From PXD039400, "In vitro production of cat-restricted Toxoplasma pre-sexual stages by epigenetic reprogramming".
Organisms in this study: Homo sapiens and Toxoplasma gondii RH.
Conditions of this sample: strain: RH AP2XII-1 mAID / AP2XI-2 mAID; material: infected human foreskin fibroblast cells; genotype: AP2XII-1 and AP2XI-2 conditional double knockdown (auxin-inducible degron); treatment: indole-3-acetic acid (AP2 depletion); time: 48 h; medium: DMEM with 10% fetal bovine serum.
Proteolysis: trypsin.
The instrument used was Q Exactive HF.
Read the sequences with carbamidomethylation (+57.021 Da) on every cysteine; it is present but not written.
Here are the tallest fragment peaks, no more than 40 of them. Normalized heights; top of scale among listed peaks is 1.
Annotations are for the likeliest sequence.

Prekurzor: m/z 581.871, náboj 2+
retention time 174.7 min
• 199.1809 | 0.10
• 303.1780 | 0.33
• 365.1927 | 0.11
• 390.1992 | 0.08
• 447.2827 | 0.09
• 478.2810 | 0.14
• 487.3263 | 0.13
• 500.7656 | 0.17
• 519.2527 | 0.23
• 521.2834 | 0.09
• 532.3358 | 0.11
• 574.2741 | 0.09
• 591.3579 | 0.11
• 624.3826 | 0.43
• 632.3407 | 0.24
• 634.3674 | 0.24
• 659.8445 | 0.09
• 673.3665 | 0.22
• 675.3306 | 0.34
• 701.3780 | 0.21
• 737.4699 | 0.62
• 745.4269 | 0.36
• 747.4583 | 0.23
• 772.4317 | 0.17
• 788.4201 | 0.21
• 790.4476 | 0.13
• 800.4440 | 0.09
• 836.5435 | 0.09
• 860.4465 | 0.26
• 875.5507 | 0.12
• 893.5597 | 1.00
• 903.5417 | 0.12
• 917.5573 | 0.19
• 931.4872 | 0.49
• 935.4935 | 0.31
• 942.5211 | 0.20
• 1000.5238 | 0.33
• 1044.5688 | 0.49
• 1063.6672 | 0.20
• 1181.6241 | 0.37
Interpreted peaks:
| m/z | ion |
|---|---|
| 487.33 | y4 |
| 624.38 | y5 +H |
| 737.47 | y6 +L |
| 836.54 | y7 +V |
| 893.56 | y8 +G |
| 447.28 | y8(2+) |
| 1063.67 | y10 +GL |
| 532.34 | y10(2+) |
| 903.54 | b9 |
| 875.55 | a9 |
| 365.19 | int LHN |
| 478.28 | int LHNL |
Possible identities:
#1 VGLGVLHNLLK | 99%
PTMs: none | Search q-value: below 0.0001 | Species: Toxoplasma gondii | Measured neutral mass: 1161.727 Da
Probable co-eluting peptide: AEIIHHLADLLTDQR (3+), giving y2 303.18, y4 519.25, y5 632.34, b6 701.38, y6 745.43, y7 860.45, y8 931.49, b9 1000.52, y9 1044.57, y10 1181.62